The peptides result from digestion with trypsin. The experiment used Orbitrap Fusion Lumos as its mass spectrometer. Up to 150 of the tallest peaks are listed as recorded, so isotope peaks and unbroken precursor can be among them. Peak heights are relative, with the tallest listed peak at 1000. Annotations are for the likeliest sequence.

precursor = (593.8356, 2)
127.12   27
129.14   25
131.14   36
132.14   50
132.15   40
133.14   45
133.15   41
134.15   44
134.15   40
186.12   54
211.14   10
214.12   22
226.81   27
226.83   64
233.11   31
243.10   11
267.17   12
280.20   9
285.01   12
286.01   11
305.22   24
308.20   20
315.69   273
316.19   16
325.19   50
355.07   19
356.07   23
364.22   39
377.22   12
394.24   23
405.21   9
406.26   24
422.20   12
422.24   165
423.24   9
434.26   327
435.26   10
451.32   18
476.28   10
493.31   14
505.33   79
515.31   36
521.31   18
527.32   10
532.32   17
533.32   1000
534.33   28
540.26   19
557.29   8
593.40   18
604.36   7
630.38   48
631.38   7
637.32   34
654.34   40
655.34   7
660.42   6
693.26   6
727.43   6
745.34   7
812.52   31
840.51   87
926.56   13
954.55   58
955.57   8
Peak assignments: 127.12: tag reporter, 129.14: tag reporter, 131.14: tag reporter, 132.14: tag reporter, 132.15: tag reporter, 133.14: tag reporter, 133.15: tag reporter, 134.15: tag reporter, 134.15: tag reporter, 186.12: internal NV-CO, 211.14: internal PL, 214.12: internal NV, 233.11: y2, 305.22: cleaved tag, 308.20: internal PPL, 325.19: internal PLN, 406.26: a1, 422.24: internal PPLN, 423.24: internal PPLN iso1, 434.26: b1, 435.26: b1 iso1, 505.33: a2, 515.31: b2-H2O, 521.31: internal PPLNV, 533.32: b2, 534.33: b2 iso1, 540.26: y5-NH3, 557.29: y5, 630.38: b3, 631.38: b3 iso1, 637.32: y6-NH3, 654.34: y6, 655.34: y6 iso1, 727.43: b4, 812.52: a5, 840.51: b5, 926.56: a6, 954.55: b6
Candidate: [TMTpro]-EVPPLNVD
Match confidence: 0.99
Modified residues: a TMTpro tag on the N-terminus | Formula: C47[13C]7H88N10[15N]2O17 | Calculated monoisotopic mass: 1185.6566 Da | Precursor mass error: +0.0 ppm | Share of listed intensity explained: 79% | Bonds covered: 6 of 7 | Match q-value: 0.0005 | Precursor neutral mass: 1185.657 Da | Order not fixed by the main ion series: V7-D8